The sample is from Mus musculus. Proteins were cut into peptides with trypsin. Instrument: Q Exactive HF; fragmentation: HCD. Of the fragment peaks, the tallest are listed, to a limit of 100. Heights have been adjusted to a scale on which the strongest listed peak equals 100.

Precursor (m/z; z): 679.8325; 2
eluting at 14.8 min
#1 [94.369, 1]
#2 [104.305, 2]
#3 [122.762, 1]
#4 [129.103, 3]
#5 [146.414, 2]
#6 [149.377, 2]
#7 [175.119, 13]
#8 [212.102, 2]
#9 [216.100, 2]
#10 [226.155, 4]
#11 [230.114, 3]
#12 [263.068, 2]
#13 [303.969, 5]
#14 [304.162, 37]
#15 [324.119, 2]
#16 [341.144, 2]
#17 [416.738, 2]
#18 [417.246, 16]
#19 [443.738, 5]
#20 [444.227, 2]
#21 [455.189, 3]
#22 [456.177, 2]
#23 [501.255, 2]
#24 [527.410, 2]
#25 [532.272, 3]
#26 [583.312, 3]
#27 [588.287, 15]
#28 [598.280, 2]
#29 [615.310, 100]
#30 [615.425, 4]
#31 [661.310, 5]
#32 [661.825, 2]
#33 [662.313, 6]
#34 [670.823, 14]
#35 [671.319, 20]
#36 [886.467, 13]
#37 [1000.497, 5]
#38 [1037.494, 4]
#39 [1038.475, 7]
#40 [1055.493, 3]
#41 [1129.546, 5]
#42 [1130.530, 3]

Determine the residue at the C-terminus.
Arginine, R.

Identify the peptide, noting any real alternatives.
QTENPKELDER
Posterior probability: 0.99
Next best: nothing close

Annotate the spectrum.
175.119 is y1, 212.102 is b2-H2O, 226.155 is internal PK, 230.114 is b2, 304.162 is y2, 341.144 is b3-H2O, 443.738 is y7++, 455.189 is b4-H2O, 456.177 is b4-NH3, 532.272 is y4, 583.312 is internal PKELD, 661.310 is y5, 670.823 is precursor-H2O++, 671.319 is precursor-NH3++, 886.467 is y7, 1000.497 is y8, 1037.494 is b9-H2O, 1038.475 is b9-NH3, 1055.493 is b9, 1129.546 is y9

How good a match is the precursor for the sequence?
We calculate m/z 679.8310, so the error is +2.3 ppm.